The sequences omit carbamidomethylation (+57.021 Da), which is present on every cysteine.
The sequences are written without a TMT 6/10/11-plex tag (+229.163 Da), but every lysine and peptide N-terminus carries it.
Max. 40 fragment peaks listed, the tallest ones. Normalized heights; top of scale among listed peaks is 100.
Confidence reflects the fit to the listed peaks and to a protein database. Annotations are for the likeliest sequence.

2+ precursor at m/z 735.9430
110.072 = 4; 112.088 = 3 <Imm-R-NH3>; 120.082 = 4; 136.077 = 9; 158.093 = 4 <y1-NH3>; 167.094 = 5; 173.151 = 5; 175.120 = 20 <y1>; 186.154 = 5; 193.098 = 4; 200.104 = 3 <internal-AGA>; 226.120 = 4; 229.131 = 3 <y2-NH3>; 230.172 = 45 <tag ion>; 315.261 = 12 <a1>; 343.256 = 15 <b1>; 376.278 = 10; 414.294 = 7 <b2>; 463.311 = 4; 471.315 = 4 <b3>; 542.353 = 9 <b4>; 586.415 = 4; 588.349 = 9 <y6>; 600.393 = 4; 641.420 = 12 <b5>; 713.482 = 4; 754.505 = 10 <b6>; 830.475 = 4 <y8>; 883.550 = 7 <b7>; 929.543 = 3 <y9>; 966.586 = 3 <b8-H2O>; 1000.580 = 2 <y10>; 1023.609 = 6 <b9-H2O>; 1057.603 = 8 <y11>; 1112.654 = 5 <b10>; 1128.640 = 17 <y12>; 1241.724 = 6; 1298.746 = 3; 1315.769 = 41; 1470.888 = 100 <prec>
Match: LAGAVLETGAIAR, 99%
Elemental formula: C62[13C]4H116N17[15N]O19 | Monoisotopic mass: 1469.8769 Da | Precursor error: -3.7 ppm | Matched intensity: 73% | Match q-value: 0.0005 | Taxon: Cupriavidus necator

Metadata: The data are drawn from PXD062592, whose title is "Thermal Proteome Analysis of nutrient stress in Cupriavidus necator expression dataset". The sample comes from Cupriavidus necator H16. Conditions of this sample: strain: H16; material: cells. The digest was prepared with trypsin. Run on Q Exactive. Fragment m/z values are singly charged equivalents where a charge could be assigned, and as recorded otherwise.